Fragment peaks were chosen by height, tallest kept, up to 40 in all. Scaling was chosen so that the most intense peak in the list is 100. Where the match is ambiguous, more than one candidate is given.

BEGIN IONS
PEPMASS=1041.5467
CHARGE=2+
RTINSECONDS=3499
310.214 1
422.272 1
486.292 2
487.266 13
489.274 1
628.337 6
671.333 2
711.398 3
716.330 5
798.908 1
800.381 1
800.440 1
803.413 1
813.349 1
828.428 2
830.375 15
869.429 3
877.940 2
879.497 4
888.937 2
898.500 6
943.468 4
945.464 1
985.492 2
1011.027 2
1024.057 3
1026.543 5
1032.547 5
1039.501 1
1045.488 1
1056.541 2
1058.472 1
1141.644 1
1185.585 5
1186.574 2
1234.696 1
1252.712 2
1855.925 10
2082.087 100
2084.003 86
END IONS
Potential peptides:
1. IITTGPQSVELINNDPNTR (99%)
Monoisotopic mass: 2081.0753 Da
Precursor mass error: +1.7 ppm
Intensity explained: 60%
Bonds covered: 10 of 18
Protein match: Hypothetical lipoprotein (Fjoh_1435, A5FK08)
Residues: 184-202
Labelled peaks: precursor 2082.087, y(7) 830.375, y(4) 487.266, y(17) 1855.925, b(10) 1026.543, y(6) 716.330, precursor-H2O++ 1032.547, y(10) 1185.585, b(9)-H2O 879.497, y(8) 943.468, y(16)-NH3++ 869.429, b(7) 711.398, b(12) 1252.712, y(16)++ 877.940, y(9) 1056.541, b(5) 486.292, b(3)-H2O 310.214, b(12)-H2O 1234.696, y(7)-NH3 813.349, y(9)-NH3 1039.501, y(14)++ 798.908

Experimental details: The sample under study is from Flavobacterium johnsoniae. Experimental condition: medium: CYE medium. Digestion was done with trypsin. The measurements were made on timsTOF Pro.